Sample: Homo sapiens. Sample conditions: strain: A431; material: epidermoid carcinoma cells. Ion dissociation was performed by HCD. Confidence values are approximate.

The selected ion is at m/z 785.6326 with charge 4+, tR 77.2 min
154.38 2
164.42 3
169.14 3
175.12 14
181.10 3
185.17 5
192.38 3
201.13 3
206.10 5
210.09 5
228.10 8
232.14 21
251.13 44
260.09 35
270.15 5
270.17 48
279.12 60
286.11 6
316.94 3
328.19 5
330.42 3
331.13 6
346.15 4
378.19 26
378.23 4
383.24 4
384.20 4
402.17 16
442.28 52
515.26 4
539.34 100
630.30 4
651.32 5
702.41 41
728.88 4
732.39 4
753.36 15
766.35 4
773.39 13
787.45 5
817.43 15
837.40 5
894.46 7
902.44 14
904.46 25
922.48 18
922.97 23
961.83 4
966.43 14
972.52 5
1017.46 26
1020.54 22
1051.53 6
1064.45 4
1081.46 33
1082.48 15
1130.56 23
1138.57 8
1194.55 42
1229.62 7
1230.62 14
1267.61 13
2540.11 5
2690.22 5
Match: KSGDAAIVDM(ox)VPGKPMC(cam)VESFSDYPPLGR
Conf.: 0.55
Alternatives: KSGDAAIVDMVPGKPM(ox)C(cam)VESFSDYPPLGR, 0.35
The doubt is over which residue is modified.
Precursor neutral mass: 3138.501 Da
Peak assignments (first sequence):
175.12	y1
232.14	y2
442.28	y4
539.34	y5
270.17	y5^2+
702.41	y6
817.43	y7
904.46	y8
1051.53	y9
1138.57	y10
1267.61	y11
260.09	int(SGD)
328.19	int(IVD)
331.13	int(SGDA)